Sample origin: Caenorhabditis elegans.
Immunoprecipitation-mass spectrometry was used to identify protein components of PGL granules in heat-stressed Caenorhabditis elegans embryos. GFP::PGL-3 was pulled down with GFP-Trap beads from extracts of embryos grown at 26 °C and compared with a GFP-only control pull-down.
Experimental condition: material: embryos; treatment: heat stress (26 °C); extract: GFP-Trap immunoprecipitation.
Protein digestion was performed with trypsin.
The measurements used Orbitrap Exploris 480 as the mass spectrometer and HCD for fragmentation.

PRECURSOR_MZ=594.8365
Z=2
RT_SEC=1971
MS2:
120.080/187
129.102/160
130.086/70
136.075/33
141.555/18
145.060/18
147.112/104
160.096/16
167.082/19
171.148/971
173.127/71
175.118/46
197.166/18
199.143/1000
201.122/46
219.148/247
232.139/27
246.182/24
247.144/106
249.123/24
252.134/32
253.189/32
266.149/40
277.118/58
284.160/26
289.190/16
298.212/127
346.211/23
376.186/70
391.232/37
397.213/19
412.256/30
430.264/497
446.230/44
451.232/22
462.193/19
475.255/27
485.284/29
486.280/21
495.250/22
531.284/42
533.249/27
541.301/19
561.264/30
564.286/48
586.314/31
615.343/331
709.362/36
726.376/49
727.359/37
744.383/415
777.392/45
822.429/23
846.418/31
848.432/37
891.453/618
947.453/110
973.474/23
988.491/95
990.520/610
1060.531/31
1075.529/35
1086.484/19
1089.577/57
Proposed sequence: VVVFEGQPSVK (secure, 99%)
Mods: none
Theoretical neutral mass: 1187.6550 Da
Error: +2.9 ppm
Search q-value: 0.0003
Protein: ABC transporter, class E (abce-1, Q9U2K8)
Protein positions: 542-552
Protein's organism: Caenorhabditis elegans
Neutral mass: 1187.658 Da
Peak labels: 120.080 (Imm-F); 129.102 (y1-H2O); 130.086 (y1-NH3); 147.112 (y1); 171.148 (a2); 199.143 (b2); 219.148 (internal VF-CO); 246.182 (y2); 247.144 (internal VF); 249.123 (internal FE-CO); 266.149 (internal PSV-H2O); 277.118 (internal FE); 284.160 (internal PSV); 298.212 (b3); 346.211 (internal VVF); 376.186 (internal VFE); 412.256 (y4-H2O); 430.264 (y4); 446.230 (y8 2+); 462.193 (internal FEGQ); 475.255 (internal VVFE); 541.301 (y5-NH3); 586.314 (p-NH3 2+); 615.343 (y6); 726.376 (y7-H2O); 727.359 (y7-NH3); 744.383 (y7); 891.453 (y8); 990.520 (y9)